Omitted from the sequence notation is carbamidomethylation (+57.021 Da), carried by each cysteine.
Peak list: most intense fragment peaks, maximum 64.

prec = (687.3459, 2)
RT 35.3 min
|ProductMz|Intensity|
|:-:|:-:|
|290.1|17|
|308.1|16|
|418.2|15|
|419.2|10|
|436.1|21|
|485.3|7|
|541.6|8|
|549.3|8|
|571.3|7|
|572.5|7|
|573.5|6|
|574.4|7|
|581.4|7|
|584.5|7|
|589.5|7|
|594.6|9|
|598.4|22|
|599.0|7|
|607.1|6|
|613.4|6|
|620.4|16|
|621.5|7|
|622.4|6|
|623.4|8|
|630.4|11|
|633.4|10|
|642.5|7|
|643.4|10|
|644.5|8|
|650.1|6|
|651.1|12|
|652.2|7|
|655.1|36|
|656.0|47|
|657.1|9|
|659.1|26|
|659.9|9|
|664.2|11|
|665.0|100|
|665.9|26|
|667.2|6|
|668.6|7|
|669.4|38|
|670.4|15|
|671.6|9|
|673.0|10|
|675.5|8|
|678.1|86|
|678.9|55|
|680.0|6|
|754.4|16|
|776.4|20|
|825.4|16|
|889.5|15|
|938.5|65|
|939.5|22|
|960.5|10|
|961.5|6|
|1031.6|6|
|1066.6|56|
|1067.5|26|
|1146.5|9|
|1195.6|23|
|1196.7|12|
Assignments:
- 678.1: precursor-18(2+)
- 938.5: b9
- 1066.6: b10
- 1067.5: b10+i
- 1195.6: b11
- 939.5: b9+i
- 598.4: b6
- 436.1: y3
- 776.4: y6
- 290.1: y2-18
- 754.4: b7
- 825.4: b8
- 308.1: y2
- 418.2: y3-18
- 889.5: y7
- 1196.7: b11+i
- 960.5: y8
- 1146.5: y10
- 549.3: y4
- 581.4: b6-17
- 485.3: b5
- 1031.6: y9
- 961.5: y8+i
Call: LNDAALRALQEC (near certain)
Chemical formula: C56H96N18O20S; Theoretical neutral mass: 1372.6769 Da; Error: +0.3 ppm; Matched intensity: 45%; Bonds covered: 10 of 11; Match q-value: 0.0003; Order taken from the database: L1-N2

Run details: Recorded for this sample: run type: standard; material: synthetic tryptic peptide pool. Instrument: Orbitrap Fusion ETD (fragmentation by CID). Fragment m/z values are accurate only to about 0.5. Origin: chemical peptide synthesis.